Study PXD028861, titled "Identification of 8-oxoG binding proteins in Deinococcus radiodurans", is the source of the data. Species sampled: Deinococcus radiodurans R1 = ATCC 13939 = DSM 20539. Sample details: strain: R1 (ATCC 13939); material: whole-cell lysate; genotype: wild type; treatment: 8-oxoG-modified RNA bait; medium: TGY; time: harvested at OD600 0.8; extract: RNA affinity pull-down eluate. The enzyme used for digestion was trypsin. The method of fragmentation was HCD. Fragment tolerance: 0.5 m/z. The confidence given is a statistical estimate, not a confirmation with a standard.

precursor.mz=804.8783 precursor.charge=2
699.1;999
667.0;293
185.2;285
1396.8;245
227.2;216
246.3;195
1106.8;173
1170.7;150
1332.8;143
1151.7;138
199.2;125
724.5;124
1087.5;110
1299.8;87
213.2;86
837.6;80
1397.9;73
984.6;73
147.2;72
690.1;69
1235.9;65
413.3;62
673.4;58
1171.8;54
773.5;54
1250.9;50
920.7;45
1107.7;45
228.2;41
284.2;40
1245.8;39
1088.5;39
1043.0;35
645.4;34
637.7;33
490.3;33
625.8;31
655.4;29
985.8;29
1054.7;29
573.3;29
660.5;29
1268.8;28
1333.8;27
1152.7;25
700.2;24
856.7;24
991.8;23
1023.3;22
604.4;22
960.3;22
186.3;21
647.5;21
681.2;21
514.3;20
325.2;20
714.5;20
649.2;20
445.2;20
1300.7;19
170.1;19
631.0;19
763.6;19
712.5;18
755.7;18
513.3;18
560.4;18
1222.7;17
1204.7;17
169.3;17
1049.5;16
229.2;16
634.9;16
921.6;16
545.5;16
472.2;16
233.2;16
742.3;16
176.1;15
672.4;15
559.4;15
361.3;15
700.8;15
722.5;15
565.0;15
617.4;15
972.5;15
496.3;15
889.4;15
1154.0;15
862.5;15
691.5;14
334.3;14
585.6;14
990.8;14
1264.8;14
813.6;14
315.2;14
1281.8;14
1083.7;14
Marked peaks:
  147.2 y1 +K
  246.3 y2 +V
  490.3 y4 +ED
  724.5 y6 +SM(ox)
  837.6 y7 +L
  984.6 y8 +M(ox)
  1170.7 y10 +GE
  1299.8 y11 +E
  1396.8 y12 +P
  699.1 y12^2+
  213.2 b2 +VI
  185.2 a2
  985.8 y8 iso1
  1171.8 y10 iso1
  1300.7 y11 iso1
  1397.9 y12 iso1
Top hit: VIPEGEM(ox)LSM(ox)EDVK, probability 99%
Chemical formula: C67H113N15O26S2 | Calculated mass: 1607.7423 Da | Precursor mass error: -0.1 ppm | Bonds covered: 9 of 13 | Taxon: Deinococcus radiodurans | Precursor neutral mass: 1607.742 Da